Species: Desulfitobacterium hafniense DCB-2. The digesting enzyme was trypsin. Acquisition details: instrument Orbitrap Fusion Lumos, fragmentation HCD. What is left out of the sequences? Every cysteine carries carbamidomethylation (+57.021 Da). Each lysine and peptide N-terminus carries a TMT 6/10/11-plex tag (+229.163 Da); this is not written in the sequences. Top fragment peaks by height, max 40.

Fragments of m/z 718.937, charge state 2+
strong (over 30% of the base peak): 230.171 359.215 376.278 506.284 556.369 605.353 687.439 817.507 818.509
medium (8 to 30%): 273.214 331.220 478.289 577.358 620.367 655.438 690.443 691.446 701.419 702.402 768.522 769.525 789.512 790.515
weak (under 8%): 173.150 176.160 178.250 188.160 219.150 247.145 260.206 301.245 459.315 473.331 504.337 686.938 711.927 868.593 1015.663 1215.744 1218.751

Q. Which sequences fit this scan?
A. EFVLVPM(+15.99)K
Confidence in the match: 0.95

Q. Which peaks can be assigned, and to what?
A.
219.15  int FV-CO
230.17  intact tag
247.15  int FV
331.22  a(1)
359.22  b(1)
376.28  y(1)
459.32  y(2)-CH4SO
478.29  a(2)
506.28  b(2)
556.37  y(3)-CH4SO
577.36  a(3)
605.35  b(3)
620.37  y(3)
655.44  y(4)-CH4SO
686.94  precursor-CH4SO++
768.52  y(5)-CH4SO
789.51  a(5)
817.51  b(5)